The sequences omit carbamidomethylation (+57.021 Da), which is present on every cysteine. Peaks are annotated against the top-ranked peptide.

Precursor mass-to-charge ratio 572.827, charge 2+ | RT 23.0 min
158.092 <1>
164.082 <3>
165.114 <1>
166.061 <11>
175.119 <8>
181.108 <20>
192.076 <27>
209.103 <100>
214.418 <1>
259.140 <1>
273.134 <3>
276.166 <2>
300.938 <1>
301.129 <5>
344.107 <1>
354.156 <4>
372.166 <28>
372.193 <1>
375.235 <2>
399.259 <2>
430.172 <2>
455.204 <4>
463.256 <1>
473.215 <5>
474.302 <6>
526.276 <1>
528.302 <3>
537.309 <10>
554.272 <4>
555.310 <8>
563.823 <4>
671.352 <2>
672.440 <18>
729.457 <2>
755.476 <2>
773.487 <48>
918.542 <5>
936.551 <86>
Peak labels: 175.12 y1, 276.17 y2, 375.24 y3, 474.30 y4, 672.44 y6, 773.49 y7, 936.55 y8, 537.31 y9^2, 209.10 b2, 372.17 b3, 473.22 b4, 671.35 b6, 158.09 y1-17, 259.14 y2-17, 755.48 y7-18, 918.54 y8-18, 528.30 y9-18^2, 354.16 b3-18, 455.20 b4-18, 554.27 b5-18, 181.11 a2, 563.82 precursor-18^2, 273.13 int HY-28, 301.13 int HY, 399.26 int TVVV, 463.26 int YTVV
Hits:
#1 AHYTVVVVTR, confident
Share of listed intensity explained: 86%
Cleavages seen: 8 of 9
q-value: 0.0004
Precursor neutral mass: 1143.639 Da
Order not fixed by the main ion series: none

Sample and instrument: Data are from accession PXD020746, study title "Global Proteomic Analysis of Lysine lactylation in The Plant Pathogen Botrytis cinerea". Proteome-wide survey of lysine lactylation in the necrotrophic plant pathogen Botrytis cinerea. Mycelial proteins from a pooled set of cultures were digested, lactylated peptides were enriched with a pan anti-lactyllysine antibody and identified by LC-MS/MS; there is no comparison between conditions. Sample conditions: organism: Botrytis cinerea; strain: B05.10; material: mycelium; genotype: wild type; medium: YEPD; extract: anti-lactyllysine enriched tryptic peptides. Protein cleavage by trypsin. Mass spectrometer Q Exactive HF, fragmentation HCD.